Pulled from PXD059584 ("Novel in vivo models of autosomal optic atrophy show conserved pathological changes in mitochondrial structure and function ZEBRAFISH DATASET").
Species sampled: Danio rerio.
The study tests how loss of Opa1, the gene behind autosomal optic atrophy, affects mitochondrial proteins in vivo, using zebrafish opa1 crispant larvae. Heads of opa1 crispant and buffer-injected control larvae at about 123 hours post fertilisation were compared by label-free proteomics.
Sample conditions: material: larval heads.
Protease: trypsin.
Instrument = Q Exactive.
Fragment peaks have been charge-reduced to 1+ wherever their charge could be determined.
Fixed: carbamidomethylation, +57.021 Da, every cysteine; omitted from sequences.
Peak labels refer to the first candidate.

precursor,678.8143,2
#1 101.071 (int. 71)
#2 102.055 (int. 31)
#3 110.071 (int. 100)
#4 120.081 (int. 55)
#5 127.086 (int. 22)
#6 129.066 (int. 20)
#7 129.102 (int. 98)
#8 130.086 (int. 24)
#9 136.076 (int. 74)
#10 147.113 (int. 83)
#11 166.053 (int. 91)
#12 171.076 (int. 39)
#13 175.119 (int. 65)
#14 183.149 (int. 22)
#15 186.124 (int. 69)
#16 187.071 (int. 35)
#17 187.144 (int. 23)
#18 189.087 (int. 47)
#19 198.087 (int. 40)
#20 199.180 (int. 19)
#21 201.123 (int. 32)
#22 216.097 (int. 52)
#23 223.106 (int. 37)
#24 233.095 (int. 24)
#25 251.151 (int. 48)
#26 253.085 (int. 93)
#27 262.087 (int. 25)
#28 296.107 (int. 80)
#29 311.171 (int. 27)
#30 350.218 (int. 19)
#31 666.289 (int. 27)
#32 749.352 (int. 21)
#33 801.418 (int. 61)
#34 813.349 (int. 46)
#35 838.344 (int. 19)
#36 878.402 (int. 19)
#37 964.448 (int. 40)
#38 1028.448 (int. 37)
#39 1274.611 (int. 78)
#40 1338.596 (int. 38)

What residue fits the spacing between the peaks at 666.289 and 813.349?
Observed difference: 147.060. Matching residue: phenylalanine (F). Residue mass: 147.068.

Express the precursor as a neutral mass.
Neutral mass: 1355.614 Da; formula: (m/z − 1.00728) × 2.

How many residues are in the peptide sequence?
It contains 11 residues.

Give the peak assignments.
a1 = 101.07 | E immonium = 102.06 | F immonium = 120.08 | y1 = 175.12 | b2-H2O = 198.09 | b2 = 216.10 | b3-H2O = 311.17 | y5 = 666.29 | y6 = 813.35 | y8-CH4SO = 964.45 | y8 = 1028.45

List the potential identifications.
QSLSQFEM(+15.99)QSR
Confidence: 99%